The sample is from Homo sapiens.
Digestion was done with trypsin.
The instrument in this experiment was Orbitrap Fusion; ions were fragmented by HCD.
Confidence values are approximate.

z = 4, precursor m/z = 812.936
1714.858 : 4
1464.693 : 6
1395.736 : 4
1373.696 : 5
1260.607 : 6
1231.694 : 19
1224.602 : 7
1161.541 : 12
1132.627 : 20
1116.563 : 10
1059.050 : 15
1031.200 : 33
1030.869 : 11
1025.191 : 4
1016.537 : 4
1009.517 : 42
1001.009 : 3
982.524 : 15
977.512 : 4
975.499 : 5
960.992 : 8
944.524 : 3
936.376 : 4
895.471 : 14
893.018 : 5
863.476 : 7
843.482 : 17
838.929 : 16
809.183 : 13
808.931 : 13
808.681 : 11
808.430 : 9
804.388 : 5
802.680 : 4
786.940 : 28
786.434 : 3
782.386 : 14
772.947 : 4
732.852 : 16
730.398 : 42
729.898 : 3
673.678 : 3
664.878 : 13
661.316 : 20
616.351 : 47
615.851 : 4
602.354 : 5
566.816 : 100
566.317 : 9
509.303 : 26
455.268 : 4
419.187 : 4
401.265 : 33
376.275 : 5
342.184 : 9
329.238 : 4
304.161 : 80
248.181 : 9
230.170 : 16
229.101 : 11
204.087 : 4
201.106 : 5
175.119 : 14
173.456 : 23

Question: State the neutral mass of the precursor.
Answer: 3247.715 Da [(m/z − 1.00728) × 4].

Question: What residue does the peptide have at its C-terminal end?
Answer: Residue: arginine (R).

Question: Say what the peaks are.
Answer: 175.119 (y1), 201.106 (int PM-CO), 229.101 (int PM), 230.170 (cleaved tag), 304.161 (y2), 329.238 (b1), 342.184 (int PMI), 401.265 (b3(2+)), 419.187 (y3), 455.268 (int PMIL), 509.303 (b5(2+)), 566.816 (b6(2+)), 616.351 (b7(2+)), 661.316 (y5), 664.878 (b8(2+)), 730.398 (b9(2+)), 732.852 (y10(2+)), 782.386 (y11(2+)), 786.940 (b10(2+)), 808.430 (precursor-H2O(4+)), 808.681 (precursor-NH3(4+)), 808.931 (precursor-NH3(4+) iso1), 809.183 (precursor-NH3(4+) iso2), 838.929 (y12(2+)), 843.482 (b11(2+)), 863.476 (b17(3+)), 893.018 (b12(2+)), 895.471 (y13(2+)), 936.376 (y7), 960.992 (y14(2+)), 982.524 (b20(3+)), 1001.009 (y15-NH3(2+)), 1009.517 (y15(2+)), 1059.050 (y16(2+)), 1116.563 (y17(2+)), 1132.627 (b6), 1224.602 (y19(2+)), 1231.694 (b7), 1464.693 (y10)

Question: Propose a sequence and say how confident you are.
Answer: [TMT6plex]-VK[TMT6plex]DTDDVPMILVGNK[TMT6plex]C[Carbamidomethyl]DLEDER, confident, 99%

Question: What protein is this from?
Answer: Ras-related protein Rap-1b (RAP1B, P61224), residues 103 to 124 (other genes whose proteins hold it: 1).

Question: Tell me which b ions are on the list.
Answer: b1, b3, b5, b6, b7, b8, b9, b10, b11, b12, b17 and b20.

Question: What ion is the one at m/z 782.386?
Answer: At m/z 782.386: y11(2+), corresponding to the last 11 residues (VGNKCDLEDER), charge 2+.